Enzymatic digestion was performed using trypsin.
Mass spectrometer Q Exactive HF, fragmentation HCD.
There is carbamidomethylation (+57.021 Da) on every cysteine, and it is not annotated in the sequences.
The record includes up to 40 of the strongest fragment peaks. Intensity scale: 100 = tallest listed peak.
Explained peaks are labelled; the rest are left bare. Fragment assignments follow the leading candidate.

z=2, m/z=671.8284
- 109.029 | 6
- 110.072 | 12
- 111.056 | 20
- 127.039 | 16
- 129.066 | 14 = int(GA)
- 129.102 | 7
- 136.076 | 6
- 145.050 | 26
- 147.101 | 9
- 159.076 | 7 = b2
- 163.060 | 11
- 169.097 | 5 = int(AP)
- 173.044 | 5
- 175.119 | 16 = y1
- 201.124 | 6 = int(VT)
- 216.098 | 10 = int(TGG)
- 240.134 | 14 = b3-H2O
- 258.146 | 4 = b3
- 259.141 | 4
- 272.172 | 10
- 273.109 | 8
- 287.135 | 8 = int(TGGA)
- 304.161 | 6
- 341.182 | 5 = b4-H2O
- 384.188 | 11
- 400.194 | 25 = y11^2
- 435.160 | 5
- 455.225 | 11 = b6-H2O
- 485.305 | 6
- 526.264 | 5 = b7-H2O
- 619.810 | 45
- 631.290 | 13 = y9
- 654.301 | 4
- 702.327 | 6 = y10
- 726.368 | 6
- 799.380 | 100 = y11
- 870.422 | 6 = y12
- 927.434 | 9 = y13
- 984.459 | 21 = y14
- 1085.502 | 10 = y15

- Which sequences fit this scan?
  ASVTGGAPAGGGGGGGGR - near certain